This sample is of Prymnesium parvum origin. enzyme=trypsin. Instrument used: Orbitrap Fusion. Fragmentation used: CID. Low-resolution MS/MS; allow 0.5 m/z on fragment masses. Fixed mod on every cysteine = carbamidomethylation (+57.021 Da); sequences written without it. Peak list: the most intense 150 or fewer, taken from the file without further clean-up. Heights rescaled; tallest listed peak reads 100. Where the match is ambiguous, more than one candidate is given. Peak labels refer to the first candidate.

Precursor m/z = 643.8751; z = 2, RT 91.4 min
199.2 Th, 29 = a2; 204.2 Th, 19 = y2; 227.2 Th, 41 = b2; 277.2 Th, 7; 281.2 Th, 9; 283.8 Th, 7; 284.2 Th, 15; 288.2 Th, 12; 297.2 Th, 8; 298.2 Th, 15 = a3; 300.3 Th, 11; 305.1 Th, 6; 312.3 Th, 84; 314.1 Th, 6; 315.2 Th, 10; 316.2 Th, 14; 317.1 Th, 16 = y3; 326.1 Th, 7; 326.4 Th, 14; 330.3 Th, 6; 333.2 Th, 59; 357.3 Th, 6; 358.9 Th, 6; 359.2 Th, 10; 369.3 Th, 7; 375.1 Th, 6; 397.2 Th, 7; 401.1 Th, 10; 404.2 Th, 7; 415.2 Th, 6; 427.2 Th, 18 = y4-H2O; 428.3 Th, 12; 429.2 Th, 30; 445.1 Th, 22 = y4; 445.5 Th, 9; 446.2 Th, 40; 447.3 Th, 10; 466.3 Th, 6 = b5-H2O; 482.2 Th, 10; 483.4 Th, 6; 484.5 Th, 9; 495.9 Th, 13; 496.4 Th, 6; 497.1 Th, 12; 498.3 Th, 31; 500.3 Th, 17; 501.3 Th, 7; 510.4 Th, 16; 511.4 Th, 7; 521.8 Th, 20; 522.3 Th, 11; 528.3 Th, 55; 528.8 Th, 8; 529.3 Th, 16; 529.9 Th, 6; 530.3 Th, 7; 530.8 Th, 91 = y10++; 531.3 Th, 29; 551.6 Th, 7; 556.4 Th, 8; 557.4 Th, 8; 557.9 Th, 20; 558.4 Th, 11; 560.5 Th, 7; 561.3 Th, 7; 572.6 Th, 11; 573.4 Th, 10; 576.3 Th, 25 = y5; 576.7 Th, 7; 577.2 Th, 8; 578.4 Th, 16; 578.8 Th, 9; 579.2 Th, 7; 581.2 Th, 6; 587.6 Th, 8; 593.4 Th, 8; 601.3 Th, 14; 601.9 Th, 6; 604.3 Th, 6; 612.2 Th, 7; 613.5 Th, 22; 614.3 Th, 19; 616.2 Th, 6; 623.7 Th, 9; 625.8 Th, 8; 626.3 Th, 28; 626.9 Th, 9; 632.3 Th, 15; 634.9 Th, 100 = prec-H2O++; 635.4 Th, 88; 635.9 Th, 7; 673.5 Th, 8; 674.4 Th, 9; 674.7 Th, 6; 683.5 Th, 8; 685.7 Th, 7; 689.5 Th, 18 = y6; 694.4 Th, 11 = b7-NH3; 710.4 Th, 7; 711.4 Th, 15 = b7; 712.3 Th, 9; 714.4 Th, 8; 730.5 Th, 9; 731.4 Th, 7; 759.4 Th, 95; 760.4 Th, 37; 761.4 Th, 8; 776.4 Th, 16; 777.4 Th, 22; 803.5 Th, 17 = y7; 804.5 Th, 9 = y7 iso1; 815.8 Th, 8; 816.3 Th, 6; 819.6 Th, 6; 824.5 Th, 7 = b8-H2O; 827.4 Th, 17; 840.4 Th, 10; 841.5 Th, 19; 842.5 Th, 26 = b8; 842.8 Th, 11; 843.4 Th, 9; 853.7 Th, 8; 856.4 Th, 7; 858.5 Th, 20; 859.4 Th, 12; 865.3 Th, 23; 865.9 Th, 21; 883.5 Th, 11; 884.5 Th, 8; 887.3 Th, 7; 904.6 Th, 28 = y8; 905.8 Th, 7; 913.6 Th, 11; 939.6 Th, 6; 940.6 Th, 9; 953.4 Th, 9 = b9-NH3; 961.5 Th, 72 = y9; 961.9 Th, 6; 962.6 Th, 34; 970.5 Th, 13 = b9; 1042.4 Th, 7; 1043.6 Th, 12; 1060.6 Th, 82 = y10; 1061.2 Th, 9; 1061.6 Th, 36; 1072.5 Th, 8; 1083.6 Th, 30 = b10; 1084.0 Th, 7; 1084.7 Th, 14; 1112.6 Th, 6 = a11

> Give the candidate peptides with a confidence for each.
1) ILVGTNLMQLGK (0.99)